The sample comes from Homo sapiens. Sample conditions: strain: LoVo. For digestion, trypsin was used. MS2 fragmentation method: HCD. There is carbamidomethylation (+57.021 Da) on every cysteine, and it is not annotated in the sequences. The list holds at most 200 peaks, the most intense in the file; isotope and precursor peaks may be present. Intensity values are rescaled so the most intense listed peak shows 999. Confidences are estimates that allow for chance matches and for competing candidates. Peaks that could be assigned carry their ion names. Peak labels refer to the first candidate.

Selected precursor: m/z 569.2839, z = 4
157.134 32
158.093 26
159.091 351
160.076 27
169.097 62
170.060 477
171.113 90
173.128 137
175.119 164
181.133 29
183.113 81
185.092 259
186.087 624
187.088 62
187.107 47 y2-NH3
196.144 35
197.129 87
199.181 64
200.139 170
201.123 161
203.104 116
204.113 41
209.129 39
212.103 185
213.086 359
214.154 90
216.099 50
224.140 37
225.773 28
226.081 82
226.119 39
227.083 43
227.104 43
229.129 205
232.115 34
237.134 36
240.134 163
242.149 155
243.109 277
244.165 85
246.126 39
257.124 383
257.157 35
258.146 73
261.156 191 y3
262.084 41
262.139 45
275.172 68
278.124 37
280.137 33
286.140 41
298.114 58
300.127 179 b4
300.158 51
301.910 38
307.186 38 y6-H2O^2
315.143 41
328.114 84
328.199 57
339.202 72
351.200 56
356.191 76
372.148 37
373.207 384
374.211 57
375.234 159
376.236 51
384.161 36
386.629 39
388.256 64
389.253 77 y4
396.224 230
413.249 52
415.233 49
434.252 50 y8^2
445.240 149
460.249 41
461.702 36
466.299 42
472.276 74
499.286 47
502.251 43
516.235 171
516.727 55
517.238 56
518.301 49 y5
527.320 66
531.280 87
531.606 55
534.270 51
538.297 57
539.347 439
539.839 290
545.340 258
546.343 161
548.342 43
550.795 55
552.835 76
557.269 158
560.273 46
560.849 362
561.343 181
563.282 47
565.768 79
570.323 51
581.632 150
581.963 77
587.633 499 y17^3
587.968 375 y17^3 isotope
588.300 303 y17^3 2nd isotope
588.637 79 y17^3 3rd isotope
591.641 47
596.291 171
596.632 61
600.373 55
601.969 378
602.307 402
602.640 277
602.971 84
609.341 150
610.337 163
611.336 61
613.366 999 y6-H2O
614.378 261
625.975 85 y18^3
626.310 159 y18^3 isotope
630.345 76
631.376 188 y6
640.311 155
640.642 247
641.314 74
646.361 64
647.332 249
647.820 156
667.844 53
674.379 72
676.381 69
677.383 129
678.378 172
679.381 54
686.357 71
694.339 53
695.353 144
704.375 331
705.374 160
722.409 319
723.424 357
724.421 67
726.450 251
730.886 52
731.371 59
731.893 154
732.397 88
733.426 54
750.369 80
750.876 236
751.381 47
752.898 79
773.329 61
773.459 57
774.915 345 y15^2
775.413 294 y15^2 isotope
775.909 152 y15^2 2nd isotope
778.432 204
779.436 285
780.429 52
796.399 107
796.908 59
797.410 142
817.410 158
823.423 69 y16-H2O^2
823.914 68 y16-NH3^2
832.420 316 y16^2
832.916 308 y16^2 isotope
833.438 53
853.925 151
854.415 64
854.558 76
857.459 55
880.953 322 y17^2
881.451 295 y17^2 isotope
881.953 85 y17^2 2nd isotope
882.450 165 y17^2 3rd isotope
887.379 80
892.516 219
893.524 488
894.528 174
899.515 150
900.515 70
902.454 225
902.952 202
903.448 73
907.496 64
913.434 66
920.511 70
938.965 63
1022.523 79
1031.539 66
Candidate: (+43.01)-GGAAVDPDSGLEHSAHVLEKGGK (prob. 0.90)
Mass error: +1.3 ppm | Intensity explained: 22% | Bond coverage: 10 of 22 | Protein's organism: Homo sapiens | Precursor neutral mass: 2273.106 Da | Residues the ladder does not order: G1-A4, S9-A15, H16-V17, G21-K23